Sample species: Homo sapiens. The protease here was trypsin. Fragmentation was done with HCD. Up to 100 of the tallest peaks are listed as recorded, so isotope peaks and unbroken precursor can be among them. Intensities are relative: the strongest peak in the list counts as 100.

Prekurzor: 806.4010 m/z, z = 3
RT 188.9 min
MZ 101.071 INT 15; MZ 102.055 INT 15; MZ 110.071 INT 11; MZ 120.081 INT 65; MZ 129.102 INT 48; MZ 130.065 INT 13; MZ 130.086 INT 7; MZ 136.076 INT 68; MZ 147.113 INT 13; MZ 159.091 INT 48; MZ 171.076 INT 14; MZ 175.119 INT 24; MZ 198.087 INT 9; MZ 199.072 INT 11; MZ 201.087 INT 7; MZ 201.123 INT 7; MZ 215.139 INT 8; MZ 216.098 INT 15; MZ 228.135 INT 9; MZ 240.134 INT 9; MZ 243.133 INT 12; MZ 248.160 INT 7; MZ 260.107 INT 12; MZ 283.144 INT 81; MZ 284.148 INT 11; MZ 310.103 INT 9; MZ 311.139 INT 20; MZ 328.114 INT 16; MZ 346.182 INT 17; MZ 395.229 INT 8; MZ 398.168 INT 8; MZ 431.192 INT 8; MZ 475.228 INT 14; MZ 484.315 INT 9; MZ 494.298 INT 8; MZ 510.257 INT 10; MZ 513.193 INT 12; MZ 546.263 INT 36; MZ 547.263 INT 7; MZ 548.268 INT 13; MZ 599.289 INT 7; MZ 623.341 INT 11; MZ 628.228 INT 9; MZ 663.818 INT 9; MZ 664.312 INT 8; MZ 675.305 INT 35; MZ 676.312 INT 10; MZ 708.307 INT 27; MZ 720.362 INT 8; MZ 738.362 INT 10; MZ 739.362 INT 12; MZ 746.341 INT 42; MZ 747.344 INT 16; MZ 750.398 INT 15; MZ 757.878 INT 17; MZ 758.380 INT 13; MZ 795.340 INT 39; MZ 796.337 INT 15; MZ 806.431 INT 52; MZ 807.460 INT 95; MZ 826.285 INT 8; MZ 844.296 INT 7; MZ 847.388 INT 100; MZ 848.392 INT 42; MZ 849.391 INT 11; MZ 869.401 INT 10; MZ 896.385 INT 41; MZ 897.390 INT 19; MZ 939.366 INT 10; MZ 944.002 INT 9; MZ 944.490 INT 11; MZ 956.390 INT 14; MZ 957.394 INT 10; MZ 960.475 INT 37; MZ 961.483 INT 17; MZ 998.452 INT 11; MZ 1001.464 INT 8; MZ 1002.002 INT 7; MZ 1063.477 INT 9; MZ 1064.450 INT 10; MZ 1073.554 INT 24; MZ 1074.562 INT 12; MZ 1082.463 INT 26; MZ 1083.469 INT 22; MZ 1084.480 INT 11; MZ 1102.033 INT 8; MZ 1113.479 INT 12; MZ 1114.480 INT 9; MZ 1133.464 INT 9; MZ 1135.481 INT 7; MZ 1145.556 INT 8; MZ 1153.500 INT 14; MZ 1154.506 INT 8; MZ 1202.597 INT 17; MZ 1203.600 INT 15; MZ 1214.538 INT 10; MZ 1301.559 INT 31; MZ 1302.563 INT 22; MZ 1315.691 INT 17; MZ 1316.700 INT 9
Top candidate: QSEADNN[+0.9840]TLKLELITAEAEGNR (85%); alternatively QSEADN[+0.9840]NTLKLELITAEAEGNR (15%)
Same sequence; the site is what is uncertain.
Precursor error: +3.9 ppm
Bonds covered: 13 of 21
From protein: Testis-specific gene 10 protein (TSGA10, Q9BZW7)
Position in protein: 433-454
Protein's organism: Homo sapiens
Annotated peaks (top candidate): 101.071 -> a1+, 102.055 -> imm E, 175.119 -> y1+, 198.087 -> b2-H2O+, 199.072 -> b2-NH3+, 216.098 -> b2+, 328.114 -> b3-NH3+, 346.182 -> y3+, 398.168 -> b4-H2O+, 475.228 -> y4+, 484.315 -> int LKLE, 513.193 -> b5-H2O+, 546.263 -> y5+, 547.263 -> y5+ iso1, 599.289 -> b11-H2O++, 628.228 -> b6-NH3+, 663.818 -> b12-H2O++, 675.305 -> y6+, 676.312 -> y6+ iso1, 720.362 -> b13-H2O++, 746.341 -> y7+, 747.344 -> y7+ iso1, 844.296 -> b8-NH3+, 847.388 -> y8+, 848.392 -> y8+ iso1, 849.391 -> y8+ iso2, 944.002 -> y17++, 956.390 -> b9-H2O+, 957.394 -> b9-H2O+ iso1, 960.475 -> y9+, 961.483 -> y9+ iso1, 1073.554 -> y10+, 1074.562 -> y10+ iso1, 1202.597 -> y11+, 1203.600 -> y11+ iso1, 1315.691 -> y12+, 1316.700 -> y12+ iso1